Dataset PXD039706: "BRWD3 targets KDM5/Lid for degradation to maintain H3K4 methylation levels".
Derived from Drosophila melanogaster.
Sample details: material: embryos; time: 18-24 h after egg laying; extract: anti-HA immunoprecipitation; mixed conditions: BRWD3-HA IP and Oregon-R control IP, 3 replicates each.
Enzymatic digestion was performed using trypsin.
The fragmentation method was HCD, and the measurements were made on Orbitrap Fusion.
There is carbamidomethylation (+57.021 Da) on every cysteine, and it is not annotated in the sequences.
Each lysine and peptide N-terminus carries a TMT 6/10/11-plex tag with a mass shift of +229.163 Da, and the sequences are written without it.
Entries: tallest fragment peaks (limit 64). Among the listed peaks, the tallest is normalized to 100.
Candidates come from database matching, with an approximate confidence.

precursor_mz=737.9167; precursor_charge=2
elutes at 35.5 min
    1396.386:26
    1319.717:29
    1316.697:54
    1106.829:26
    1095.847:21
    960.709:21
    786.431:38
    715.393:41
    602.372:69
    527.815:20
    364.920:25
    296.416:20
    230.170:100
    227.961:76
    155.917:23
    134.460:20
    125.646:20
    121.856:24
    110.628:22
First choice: AASGAQASPEK (0.90)
Precursor error: -0.3 ppm
Intensity explained: 37%
Bond coverage: 3 of 10
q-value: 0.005
Protein: Stretchin-Mlck, isoform U (Strn-Mlck, A0A0B4KG35)
Observed mass: 1473.819 Da
Peak assignments:
230.170	whole tag
602.372	y3
715.393	b6
786.431	b7